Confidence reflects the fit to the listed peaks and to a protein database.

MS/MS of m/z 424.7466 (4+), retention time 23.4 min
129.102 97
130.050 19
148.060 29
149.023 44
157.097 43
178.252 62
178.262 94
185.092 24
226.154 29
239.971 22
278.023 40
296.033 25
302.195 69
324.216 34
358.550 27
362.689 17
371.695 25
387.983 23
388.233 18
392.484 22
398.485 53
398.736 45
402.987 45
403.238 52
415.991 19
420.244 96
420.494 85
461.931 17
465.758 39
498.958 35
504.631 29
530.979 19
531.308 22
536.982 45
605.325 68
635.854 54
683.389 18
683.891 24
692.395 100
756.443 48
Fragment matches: 130.050 y1-H2O; 148.060 y1; 157.097 b3++; 185.092 b2; 226.154 internal PK; 362.689 y6-H2O++; 371.695 y6++; 402.987 y13++++; 403.238 y13++++ 13C; 420.244 precursor-H2O++++; 420.494 precursor-NH3++++; 461.931 y11+++; 504.631 y12+++; 536.982 y13+++; 605.325 y5; 635.854 y10++; 683.389 y11-H2O++; 683.891 y11-H2O++ 13C; 692.395 y11++; 756.443 y12++
Possible identities:
- SPKIFRPKHTRISE, 0.99
Mass error: -0.4 ppm; Bond coverage: 7 of 13; From protein: Insulin-like growth factor-binding protein 5 (IGFBP5, P24593); Residues: 133-146; Species: Homo sapiens; Neutral mass: 1694.957 Da

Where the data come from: The sample originates from Homo sapiens. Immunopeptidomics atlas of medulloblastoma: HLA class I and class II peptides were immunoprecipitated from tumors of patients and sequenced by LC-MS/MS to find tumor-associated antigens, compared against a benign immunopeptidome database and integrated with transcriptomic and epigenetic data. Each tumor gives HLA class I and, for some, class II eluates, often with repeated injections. Experimental condition: material: brain tumor tissue; clinical group: medulloblastoma; extract: HLA class II immunoprecipitation (Tü39 and L243). Protease: none. Instrument and fragmentation method: Orbitrap Fusion Lumos, HCD.